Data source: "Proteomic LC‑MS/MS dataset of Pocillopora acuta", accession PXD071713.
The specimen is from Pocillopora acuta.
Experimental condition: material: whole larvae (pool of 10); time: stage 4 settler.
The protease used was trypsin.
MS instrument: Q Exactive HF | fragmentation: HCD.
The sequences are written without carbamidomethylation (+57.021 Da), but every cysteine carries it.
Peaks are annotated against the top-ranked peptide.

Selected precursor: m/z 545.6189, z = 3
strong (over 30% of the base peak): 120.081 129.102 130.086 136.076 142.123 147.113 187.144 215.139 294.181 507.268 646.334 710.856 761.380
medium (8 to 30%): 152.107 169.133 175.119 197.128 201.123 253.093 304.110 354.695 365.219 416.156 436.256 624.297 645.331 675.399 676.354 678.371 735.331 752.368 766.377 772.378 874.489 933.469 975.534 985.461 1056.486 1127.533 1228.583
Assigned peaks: y1 +K = 147.11, y2 +F = 294.18, y3 +A = 365.22, y4 +A = 436.26, y11²⁺ = 646.33, y12²⁺ +E = 710.86, y13²⁺ +T = 761.38, b2 +LT = 215.14, y1-H2O = 129.10, y1-NH3 = 130.09, y13-H2O²⁺ = 752.37, b2-H2O = 197.13, a2 = 187.14, imm. F = 120.08
Top hit: LTEAQREEIEAAFK [99%]
Molecular formula: C71H115N19O25 | Precursor error: +2.3 ppm | Intensity explained: 60% | Backbone bonds with an ion: 7 of 13 | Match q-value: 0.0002 | Protein match: EF-hand domain-containing protein (pdam_00014567, A0A3M6TPH9) | Residues: 5-18 | Measured neutral mass: 1633.835 Da